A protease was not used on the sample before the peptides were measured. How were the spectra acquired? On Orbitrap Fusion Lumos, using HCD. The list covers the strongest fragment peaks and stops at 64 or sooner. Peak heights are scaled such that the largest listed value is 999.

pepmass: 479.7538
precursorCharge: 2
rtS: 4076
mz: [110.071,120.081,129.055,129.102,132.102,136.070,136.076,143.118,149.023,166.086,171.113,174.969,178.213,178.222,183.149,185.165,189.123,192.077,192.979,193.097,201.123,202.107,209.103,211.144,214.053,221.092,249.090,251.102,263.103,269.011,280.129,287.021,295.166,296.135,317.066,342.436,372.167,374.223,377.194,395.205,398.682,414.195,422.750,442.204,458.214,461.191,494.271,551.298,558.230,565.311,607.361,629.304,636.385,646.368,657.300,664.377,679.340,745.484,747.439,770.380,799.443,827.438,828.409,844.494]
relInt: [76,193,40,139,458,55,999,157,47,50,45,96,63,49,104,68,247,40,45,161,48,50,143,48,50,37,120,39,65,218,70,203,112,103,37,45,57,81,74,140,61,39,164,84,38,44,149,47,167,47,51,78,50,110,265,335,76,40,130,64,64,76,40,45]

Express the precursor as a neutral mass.
Result 957.493 Da; calc: (m/z − 1.00728) × 2.

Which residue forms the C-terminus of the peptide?
L/I, that is, leucine or isoleucine.

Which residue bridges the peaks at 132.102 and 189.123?
The spacing of 57.021 matches glycine (G), whose residue mass is 57.021.

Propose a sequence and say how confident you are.
AHYADVLGL - 99%

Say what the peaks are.
110.071 (imm(H)) | 132.102 (y1) | 136.076 (imm(Y)) | 171.113 (y2-H2O) | 189.123 (y2) | 209.103 (b2) | 372.167 (b3) | 558.230 (b5) | 629.304 (a6) | 657.300 (b6) | 770.380 (b7)

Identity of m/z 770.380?
The peak at m/z 770.380 belongs to b7, i.e. the first 7 residues (AHYADVL), charge 1+.